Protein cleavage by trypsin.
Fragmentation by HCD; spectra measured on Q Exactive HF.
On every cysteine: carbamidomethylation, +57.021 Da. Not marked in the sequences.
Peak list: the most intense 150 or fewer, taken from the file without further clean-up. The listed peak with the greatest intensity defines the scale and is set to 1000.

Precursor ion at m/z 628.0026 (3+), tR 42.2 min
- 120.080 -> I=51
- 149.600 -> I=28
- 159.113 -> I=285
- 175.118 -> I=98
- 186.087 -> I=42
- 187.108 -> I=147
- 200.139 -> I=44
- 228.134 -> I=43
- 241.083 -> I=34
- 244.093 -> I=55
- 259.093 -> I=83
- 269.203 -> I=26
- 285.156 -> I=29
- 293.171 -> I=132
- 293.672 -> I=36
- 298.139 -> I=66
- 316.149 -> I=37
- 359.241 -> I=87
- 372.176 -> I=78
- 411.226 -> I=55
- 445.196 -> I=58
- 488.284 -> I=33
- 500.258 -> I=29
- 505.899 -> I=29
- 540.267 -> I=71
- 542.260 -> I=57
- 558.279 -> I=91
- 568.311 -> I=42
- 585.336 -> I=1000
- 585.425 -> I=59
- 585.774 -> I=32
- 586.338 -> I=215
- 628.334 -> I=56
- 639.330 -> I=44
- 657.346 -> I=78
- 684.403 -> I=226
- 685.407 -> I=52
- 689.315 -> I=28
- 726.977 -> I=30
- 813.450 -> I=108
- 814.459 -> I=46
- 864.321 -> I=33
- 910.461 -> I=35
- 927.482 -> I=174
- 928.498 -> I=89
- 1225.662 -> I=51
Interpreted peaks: y1 +R = 175.118 | y3 +AI = 359.241 | y4 +E = 488.284 | y5 +P = 585.336 | y5^2 = 293.171 | y6 +V = 684.403 | y7 +E = 813.450 | y8 +N = 927.482 | y11 +ANL = 1225.662 | b2 +SV = 187.108 | b3 +E = 316.149 | b4 +E = 445.196 | b5 +L = 558.279 | b6 +V = 657.346 | y5-NH3 = 568.311 | y8-NH3 = 910.461 | b3-H2O = 298.139 | b5-H2O = 540.267 | b6-H2O = 639.330 | a2 = 159.113 | internal AN = 186.087 | internal NL-CO = 200.139 | internal NL = 228.134 | internal EE-H2O = 241.083 | internal NE = 244.093 | internal EE = 259.093 | internal VAN = 285.156 | internal EEL = 372.176 | internal PEAI = 411.226 | y5^2 iso1 = 293.672 | y5 iso1 = 586.338 | y6 iso1 = 685.407 | y7 iso1 = 814.459
Putative peptide: SVEELVANLNEVPEAIR (99%)
Modifications: none
Chemical formula: C81H136N22O29
Theoretical neutral mass: 1880.9844 Da
Matched intensity: 87%
Backbone bonds with an ion: 12 of 16
Observed mass: 1880.986 Da
Stretches of unproven order: S1-V2, A7-L9, A15-I16